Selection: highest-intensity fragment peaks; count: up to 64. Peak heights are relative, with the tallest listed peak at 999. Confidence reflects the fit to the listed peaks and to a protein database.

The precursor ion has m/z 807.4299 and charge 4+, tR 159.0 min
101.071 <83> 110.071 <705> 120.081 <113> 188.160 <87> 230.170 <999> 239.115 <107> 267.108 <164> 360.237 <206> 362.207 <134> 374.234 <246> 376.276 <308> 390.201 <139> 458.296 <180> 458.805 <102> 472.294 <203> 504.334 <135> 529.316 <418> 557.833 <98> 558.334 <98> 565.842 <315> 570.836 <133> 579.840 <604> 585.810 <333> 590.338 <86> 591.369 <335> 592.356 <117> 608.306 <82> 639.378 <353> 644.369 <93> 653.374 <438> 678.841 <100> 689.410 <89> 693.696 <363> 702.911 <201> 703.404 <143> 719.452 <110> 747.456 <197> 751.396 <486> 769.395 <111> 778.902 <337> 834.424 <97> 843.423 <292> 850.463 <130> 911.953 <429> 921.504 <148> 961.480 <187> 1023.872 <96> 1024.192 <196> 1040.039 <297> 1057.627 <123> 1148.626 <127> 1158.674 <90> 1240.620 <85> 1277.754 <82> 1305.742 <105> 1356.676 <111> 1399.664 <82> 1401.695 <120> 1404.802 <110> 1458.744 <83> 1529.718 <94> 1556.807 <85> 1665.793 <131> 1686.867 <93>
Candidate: [TMT6plex]-C[Carbamidomethyl]K[TMT6plex]PVNTFVHESLADVQAVC[Carbamidomethyl]SQK[TMT6plex] with a sodium ion in place of a proton (+21.982 Da); the site is not settled [90%]
Protein match: Ribonuclease pancreatic (RNASE1, P61823); Position in protein: 66-87; Precursor neutral mass: 3225.690 Da
Fragment annotation: y1 +K[TMT6plex] (376.28), y2 +Q (504.33), y3 +S (591.37), y4 +C[Carbamidomethyl] (751.40), y5 +V (850.46), y6 +A (921.50), y8 +VQ (1148.63), y10 +AD[Cation:Na] (1356.68), y10^2 (678.84), y12 +SL (1556.81), y12^2 (778.90), y13^2 +E (843.42), y14^2 +H (911.95), y14^3 (608.31), y15^2 +V (961.48), y20^2 (1240.62), b1 +[TMT6plex]-C[Carbamidomethyl] (390.20), b2 +K[TMT6plex] (747.46), b2^2 (374.23), b4^2 +PV (472.29), b5 +N (1057.63), b5^2 (529.32), b6 +T (1158.67), b6^2 (579.84), b7 +F (1305.74), b7^2 (653.37), b8 +V (1404.80), b8^2 (702.91), b14^2 (1040.04), b14^3 (693.70), b16^3 +VQ (769.40), y13-H2O^2 (834.42), b6-H2O^2 (570.84), b7-H2O^2 (644.37), a1 (362.21), a7 (1277.75), HE-CO internal (239.12), HE internal (267.11), immonium Q (101.07), immonium H (110.07), immonium F (120.08), intact tag (230.17)

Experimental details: organism=Mus musculus. Experimental condition: strain: C3H/10T1/2; material: cell lysate; extract: 4xS1m aptamer RNA pulldown, RNase A eluate. Proteins were proteolysed with trypsin. Instrument: LTQ Orbitrap Elite; fragmentation: HCD.